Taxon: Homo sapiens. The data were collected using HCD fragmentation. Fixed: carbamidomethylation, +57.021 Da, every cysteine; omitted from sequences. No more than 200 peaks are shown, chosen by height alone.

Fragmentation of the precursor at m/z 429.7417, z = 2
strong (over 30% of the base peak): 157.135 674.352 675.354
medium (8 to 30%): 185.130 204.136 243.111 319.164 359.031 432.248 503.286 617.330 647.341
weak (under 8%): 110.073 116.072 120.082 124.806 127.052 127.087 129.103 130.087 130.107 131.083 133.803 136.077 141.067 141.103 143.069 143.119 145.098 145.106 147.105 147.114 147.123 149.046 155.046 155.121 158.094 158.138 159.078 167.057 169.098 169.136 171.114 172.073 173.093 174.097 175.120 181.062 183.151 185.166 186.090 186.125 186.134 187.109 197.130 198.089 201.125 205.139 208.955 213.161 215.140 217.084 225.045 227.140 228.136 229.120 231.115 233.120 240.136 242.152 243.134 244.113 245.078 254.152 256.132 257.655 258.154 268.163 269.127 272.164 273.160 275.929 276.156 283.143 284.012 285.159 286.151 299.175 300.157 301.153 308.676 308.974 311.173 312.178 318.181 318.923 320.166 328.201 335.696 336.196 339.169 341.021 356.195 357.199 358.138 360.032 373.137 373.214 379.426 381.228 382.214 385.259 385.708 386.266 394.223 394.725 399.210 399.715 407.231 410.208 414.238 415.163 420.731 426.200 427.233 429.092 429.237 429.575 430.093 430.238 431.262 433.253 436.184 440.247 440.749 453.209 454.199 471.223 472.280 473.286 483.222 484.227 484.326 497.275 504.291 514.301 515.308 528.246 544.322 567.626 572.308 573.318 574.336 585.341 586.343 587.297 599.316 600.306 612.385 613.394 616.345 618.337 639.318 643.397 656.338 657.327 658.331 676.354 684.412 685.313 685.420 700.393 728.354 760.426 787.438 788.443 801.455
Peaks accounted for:
m/z 147.114: y1
m/z 204.136: y2
m/z 319.164: y3
m/z 432.248: y4
m/z 503.286: y5
m/z 617.330: y6
m/z 674.352: y7
m/z 787.438: y8
m/z 394.223: y8++
m/z 185.130: b2
m/z 242.152: b3
m/z 356.195: b4
m/z 427.233: b5
m/z 129.103: y1-H2O
m/z 130.087: y1-NH3
m/z 186.125: y2-H2O
m/z 187.109: y2-NH3
m/z 301.153: y3-H2O
m/z 414.238: y4-H2O
m/z 599.316: y6-H2O
m/z 600.306: y6-NH3
m/z 656.338: y7-H2O
m/z 657.327: y7-NH3
m/z 385.708: y8-NH3++
m/z 339.169: b4-NH3
m/z 410.208: b5-NH3
m/z 157.135: a2
m/z 328.201: a4
m/z 420.731: precursor-H2O++
m/z 143.119: int. LG-CO
m/z 158.094: int. NA-CO
m/z 171.114: int. LG
m/z 172.073: int. GN
m/z 186.090: int. NA
m/z 201.125: int. ID-CO
m/z 229.120: int. ID
m/z 243.111: int. GNA
m/z 285.159: int. LGN
m/z 299.175: int. NAI
m/z 300.157: int. AID
m/z 130.107: y1-H2O M+1
m/z 158.138: a2 M+1
m/z 205.139: y2 M+1
m/z 244.113: int. GNA M+1
m/z 320.166: y3 M+1
m/z 357.199: b4 M+1
m/z 394.725: y8++ M+1
m/z 433.253: y4 M+1
m/z 504.291: y5 M+1
m/z 618.337: y6 M+1
m/z 658.331: y7-NH3 M+1
m/z 675.354: y7 M+1
m/z 676.354: y7 M+2
m/z 788.443: y8 M+1
Likeliest peptide: ALGNAIDGK
How sure: 99%
Alternatives: none in contention
Calculated mass: 857.4607 Da
Precursor error: +9.5 ppm
Bonds covered: 8 of 8
Source protein: ATP synthase F(1) complex subunit alpha, mitochondrial (ATP5F1A, P25705)
Protein positions: 153-161
Neutral mass: 857.469 Da
Residues the ladder does not order: none